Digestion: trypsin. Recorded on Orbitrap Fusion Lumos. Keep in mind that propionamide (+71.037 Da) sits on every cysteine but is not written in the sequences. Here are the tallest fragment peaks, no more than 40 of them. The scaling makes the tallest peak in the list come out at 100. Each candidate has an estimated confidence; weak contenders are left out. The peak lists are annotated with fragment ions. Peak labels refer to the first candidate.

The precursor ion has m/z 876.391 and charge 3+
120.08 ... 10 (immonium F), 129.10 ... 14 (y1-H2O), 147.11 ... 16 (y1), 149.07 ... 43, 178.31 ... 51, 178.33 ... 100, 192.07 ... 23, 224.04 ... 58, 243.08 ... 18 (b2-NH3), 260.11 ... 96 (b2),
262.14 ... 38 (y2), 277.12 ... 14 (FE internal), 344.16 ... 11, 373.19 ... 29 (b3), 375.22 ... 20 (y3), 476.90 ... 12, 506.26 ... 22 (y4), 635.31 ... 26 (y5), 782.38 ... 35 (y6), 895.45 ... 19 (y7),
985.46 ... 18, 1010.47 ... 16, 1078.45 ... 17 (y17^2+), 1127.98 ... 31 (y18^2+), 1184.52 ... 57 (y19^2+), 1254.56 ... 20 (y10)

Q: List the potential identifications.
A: MQLVEREENDEDEDLFEMIDK
Conf.: very strong
Alternative assignments: none in contention

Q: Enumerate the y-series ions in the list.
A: y1, y2, y3, y4, y5, y6, y7, y10, y17, y18 and y19.

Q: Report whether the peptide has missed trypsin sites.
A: The missed-cleavage count is 1, with no cut after R6.

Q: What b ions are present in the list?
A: b2 and b3.